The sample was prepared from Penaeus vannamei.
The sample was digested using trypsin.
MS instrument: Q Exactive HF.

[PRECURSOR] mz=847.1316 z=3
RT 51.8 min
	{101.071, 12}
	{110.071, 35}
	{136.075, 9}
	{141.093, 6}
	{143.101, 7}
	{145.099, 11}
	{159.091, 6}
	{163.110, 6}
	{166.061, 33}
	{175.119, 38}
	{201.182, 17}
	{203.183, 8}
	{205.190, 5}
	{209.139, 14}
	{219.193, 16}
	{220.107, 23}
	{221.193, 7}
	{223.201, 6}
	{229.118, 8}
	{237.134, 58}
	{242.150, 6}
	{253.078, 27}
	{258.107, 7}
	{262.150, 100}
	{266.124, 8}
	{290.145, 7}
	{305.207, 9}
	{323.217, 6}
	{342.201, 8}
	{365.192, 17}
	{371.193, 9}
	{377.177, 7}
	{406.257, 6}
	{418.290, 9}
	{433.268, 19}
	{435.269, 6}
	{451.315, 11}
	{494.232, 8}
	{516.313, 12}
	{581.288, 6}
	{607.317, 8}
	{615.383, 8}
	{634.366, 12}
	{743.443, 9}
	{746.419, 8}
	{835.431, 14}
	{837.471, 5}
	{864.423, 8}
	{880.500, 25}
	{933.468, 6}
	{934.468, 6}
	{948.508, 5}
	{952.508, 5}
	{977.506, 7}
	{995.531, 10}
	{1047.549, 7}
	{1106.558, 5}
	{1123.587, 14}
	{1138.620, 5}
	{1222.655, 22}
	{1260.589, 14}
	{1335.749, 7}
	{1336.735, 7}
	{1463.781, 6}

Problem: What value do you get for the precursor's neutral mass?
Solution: The value is 2538.373 Da, the product of (m/z − 1.00728) and 3.

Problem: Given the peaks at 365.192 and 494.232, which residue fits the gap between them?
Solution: The gap is 129.040, which matches glutamate (E), residue mass 129.043.

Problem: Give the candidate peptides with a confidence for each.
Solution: VHQELLDIQQIVQDHQVLIDR - near certain, 99%

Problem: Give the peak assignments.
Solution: 101.071 is imm(Q), 110.071 is imm(H), 175.119 is y1, 209.139 is a2, 237.134 is b2, 290.145 is y2, 342.201 is internal LLD, 365.192 is b3, 371.193 is internal QEL, 494.232 is b4, 516.313 is y4, 607.317 is b5, 615.383 is y5, 743.443 is y6, 835.431 is b7, 880.500 is y7, 948.508 is b8, 977.506 is y8-H2O, 995.531 is y8, 1106.558 is y9-NH3, 1123.587 is y9, 1222.655 is y10, 1335.749 is y11, 1463.781 is y12

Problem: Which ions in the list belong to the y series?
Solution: y1, y2, y4, y5, y6, y7, y8, y9, y10, y11 and y12.

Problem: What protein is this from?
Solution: Dystonin (C7M84_001424, A0A423TTR8), residues 302 to 322.

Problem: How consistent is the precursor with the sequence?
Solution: A theoretical m/z of 847.1258 puts the error at +6.9 ppm.